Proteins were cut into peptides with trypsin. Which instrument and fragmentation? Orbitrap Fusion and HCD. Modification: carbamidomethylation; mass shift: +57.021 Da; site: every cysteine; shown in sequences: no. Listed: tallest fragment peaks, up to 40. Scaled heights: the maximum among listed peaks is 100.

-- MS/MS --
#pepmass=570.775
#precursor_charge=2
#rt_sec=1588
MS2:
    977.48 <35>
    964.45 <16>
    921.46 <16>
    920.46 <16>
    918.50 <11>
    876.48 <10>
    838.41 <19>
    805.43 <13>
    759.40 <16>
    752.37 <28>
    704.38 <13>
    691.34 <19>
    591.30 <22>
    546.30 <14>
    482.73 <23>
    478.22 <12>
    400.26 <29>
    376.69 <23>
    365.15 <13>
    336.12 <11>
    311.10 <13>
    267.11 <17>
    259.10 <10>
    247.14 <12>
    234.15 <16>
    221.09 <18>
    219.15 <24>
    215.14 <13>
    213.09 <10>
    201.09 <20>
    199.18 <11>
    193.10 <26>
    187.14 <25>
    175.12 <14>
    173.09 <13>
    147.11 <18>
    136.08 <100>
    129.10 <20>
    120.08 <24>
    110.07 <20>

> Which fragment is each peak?
- 147.11: y1 +K
- 234.15: y2 +S
- 478.22: y4 +ED
- 591.30: y5 +L
- 704.38: y6 +L
- 805.43: y7 +T
- 920.46: y8 +D
- 977.48: y9 +G
- 221.09: b2 +YG
- 336.12: b3 +D
- 129.10: y1-H2O
- 193.10: a2
- 136.08: imm(Y)
- 921.46: y8 M+1

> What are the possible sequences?
YGDTLLEDSK [99%]

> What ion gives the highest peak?
The peak at m/z 136.08 is assigned to imm(Y), which represents the immonium ion of tyrosine.